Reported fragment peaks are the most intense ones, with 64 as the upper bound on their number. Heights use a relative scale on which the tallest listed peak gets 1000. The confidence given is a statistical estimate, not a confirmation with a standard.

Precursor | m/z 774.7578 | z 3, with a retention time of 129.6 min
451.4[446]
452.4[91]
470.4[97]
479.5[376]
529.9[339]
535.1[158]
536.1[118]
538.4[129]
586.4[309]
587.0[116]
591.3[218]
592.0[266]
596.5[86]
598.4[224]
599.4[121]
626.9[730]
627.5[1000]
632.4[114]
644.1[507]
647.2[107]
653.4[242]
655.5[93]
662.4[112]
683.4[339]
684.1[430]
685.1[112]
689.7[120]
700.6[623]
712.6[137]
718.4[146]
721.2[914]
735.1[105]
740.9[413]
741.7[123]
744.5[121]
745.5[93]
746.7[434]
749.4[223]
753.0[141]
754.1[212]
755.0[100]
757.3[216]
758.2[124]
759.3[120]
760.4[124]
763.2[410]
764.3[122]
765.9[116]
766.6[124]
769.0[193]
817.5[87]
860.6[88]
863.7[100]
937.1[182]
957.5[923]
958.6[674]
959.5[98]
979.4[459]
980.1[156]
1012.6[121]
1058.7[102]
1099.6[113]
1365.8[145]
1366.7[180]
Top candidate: [TMTpro]-TSISDMELALPDFFK[TMTpro]
Reliability: high, 99%
Mods: a TMTpro tag on the N-terminus and a TMTpro tag on K15; Mass error: +1.8 ppm; Explained intensity: 29%; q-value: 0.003; Protein match: Cartilage associated protein (Crtap, A0A096MK61)
Identified fragments:
y1+: 451.4
y2+: 598.4
y4+: 860.6
y5+: 957.5
y5++: 479.5
b7++: 535.1
b8++: 591.3
b9++: 626.9
b10+: 1365.8
b10++: 683.4
precursor-H2O+++: 769.0
y1+ isotope: 452.4
y5+ isotope: 958.6

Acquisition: Sample species: Rattus norvegicus. Sample conditions: material: neurointermediate lobe of pituitary; strain: Sprague Dawley; fraction: 12. Protease used: trypsin. Tandem mass spectra were obtained on Orbitrap Fusion Lumos by means of CID fragmentation. The fragment scans are low resolution (about ±0.5 m/z).